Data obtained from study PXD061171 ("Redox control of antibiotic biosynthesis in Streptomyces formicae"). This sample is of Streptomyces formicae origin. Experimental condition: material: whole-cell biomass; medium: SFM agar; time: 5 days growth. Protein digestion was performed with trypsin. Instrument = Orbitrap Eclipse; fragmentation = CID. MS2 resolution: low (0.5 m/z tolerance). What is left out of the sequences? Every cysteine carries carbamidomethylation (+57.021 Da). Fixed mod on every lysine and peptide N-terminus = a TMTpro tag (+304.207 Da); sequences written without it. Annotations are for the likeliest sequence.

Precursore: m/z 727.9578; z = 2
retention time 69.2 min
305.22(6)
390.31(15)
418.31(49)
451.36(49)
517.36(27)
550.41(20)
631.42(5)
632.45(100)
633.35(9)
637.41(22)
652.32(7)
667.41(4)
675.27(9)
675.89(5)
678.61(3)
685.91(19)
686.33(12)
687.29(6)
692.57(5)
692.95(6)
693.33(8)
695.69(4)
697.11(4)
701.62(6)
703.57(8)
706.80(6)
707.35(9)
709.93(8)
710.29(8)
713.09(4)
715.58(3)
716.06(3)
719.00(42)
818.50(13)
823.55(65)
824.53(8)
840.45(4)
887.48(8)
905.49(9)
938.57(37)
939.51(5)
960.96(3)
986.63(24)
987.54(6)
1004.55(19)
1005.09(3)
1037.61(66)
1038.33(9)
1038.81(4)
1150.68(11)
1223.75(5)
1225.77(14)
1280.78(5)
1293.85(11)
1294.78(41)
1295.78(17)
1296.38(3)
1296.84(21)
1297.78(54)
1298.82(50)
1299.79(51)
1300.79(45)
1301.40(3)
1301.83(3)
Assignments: y1 451.36, y2 550.41, y3 637.41, y5 823.55, y6 938.57, y7 1037.61, b1 418.31, b2 517.36, b3 632.45, b5 818.50, b6 905.49, b7 1004.55, y4-NH3 707.35, b6-H2O 887.48, b7-H2O 986.63, a1 390.31, precursor-H2O 2+ 719.00, b3 M+1 633.35, y5 M+1 824.53, y6 M+1 939.51, b7-H2O M+1 987.54
Top hit: IVDVSSVK (confidence 99%)
Chemical formula: C53[13C]14H117N11[15N]4O19 | Precursor mass error: +0.6 ppm | Bonds covered: 6 of 7 | From protein: Oligoribonuclease (orn, A0ABY3WUG0) | Residues: 128-135 | Species: Streptomyces formicae | Neutral mass: 1453.901 Da